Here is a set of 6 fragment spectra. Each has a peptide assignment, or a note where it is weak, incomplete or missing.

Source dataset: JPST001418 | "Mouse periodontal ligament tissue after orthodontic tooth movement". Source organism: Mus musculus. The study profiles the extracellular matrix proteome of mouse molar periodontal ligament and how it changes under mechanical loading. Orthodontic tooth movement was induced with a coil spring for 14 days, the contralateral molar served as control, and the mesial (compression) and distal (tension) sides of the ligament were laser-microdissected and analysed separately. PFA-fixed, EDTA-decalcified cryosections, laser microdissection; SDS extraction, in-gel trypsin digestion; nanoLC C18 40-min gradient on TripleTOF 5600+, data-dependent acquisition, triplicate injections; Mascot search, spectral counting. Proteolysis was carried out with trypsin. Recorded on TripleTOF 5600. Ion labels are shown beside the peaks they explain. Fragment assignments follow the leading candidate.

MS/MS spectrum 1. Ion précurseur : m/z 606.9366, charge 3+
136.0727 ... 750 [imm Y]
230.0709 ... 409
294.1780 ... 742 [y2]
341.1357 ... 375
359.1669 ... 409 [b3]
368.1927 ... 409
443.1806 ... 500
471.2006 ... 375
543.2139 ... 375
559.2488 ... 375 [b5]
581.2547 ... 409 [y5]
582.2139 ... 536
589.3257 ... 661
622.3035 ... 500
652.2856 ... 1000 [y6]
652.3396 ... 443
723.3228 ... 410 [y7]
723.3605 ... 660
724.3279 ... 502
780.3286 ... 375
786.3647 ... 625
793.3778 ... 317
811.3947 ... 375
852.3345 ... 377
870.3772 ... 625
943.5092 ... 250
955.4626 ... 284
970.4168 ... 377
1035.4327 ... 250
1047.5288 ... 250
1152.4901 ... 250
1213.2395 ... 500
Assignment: LNMEAINYM(+15.99)AADGDFK (confidence 90%)
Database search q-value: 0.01; Source protein: Galectin-1 (Lgals1, P16045); Species: Mus musculus

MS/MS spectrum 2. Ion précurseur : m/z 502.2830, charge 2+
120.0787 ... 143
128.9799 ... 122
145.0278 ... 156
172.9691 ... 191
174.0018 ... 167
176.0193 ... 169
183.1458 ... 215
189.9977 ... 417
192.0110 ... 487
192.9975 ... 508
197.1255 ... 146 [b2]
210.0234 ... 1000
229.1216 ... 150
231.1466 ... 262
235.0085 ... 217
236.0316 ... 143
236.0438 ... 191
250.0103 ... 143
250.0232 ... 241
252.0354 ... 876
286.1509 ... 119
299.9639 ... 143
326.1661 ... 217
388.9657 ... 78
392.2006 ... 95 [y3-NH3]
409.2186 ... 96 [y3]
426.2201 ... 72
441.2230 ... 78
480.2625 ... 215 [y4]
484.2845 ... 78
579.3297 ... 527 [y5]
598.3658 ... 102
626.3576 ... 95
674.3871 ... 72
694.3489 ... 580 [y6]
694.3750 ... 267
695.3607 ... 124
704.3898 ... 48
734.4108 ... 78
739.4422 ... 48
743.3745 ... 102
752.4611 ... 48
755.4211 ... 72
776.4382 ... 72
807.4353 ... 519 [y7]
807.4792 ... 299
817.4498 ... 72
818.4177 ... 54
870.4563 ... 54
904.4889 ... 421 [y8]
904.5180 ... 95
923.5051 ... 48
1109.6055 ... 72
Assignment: VPLDVAYAR (confidence 99%)
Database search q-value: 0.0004; Source protein: Plectin (Plec, Q9QXS1); Species: Mus musculus

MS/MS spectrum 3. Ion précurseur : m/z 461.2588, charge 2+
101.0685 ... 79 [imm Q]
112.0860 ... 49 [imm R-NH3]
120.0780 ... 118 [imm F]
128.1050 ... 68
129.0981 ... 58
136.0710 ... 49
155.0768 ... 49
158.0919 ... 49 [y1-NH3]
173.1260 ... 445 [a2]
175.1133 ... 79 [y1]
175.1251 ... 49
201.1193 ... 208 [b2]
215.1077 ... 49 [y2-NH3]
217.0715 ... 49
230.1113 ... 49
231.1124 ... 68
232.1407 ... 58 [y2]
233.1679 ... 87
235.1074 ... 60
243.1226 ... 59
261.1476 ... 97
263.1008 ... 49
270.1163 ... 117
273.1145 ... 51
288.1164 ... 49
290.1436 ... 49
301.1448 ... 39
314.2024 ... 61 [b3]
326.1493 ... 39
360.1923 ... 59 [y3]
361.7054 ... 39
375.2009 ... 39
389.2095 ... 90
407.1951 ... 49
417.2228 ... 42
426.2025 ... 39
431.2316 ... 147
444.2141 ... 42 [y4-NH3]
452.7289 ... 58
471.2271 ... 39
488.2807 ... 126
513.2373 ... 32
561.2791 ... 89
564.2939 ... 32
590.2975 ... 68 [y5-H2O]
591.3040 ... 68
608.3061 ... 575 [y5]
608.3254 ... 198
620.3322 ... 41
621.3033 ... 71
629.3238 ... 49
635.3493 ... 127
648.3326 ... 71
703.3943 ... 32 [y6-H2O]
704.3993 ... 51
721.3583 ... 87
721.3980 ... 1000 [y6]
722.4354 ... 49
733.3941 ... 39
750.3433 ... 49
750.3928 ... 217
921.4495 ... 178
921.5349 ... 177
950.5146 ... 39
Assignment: TVIFTQGR (confidence 75%); or TVLFTNAR (confidence 15%)
More than one peptide fits the precursor and some of the fragments.

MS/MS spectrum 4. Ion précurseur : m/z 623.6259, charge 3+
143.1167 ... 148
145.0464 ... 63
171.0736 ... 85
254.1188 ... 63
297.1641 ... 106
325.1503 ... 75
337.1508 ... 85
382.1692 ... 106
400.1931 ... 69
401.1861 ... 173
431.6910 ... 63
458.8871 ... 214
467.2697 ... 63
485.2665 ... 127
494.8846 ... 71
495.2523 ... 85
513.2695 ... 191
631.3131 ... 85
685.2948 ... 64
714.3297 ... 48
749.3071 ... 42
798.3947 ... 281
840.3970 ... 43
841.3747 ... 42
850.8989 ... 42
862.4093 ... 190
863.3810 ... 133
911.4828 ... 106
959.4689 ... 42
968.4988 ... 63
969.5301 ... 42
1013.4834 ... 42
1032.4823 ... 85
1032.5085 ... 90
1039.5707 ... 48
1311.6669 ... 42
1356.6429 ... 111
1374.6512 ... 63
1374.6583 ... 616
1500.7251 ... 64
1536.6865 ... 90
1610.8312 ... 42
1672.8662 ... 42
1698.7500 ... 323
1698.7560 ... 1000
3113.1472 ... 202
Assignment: no reliable match

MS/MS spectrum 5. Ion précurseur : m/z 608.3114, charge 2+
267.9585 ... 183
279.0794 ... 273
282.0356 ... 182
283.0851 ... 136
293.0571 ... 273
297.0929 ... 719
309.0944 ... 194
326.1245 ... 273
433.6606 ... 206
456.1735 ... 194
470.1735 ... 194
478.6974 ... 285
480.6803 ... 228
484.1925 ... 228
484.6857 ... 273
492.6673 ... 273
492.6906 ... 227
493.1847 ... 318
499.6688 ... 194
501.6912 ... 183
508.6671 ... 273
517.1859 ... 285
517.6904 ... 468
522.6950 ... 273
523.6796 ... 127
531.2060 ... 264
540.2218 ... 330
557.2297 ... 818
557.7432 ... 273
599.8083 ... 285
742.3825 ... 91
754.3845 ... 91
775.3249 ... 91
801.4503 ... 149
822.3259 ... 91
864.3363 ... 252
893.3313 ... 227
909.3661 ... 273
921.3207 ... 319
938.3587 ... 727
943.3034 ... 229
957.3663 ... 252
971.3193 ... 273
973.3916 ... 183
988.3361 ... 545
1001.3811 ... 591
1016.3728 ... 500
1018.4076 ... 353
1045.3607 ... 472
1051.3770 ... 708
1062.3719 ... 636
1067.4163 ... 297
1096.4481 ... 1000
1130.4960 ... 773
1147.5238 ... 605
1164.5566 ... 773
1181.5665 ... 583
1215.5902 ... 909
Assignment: no confident match

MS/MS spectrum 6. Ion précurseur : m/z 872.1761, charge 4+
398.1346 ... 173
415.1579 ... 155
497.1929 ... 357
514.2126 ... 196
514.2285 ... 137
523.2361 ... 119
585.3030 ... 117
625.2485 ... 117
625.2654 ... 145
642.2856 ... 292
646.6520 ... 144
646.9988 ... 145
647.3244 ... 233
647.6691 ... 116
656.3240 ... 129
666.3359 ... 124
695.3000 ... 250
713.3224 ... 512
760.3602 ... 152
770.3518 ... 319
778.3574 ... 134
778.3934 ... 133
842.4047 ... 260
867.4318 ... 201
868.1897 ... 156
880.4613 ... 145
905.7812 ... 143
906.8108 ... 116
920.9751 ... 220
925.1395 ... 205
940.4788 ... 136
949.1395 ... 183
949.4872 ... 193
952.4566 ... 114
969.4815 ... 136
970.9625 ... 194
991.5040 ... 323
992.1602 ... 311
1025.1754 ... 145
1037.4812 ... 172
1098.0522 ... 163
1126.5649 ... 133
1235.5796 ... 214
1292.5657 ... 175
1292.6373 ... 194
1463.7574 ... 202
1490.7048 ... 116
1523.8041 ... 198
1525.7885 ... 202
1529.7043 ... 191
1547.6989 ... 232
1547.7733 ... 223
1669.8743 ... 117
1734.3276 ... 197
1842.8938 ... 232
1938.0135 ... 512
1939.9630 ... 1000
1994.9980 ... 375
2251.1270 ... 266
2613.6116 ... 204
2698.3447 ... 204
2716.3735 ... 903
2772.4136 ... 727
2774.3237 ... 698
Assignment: not identified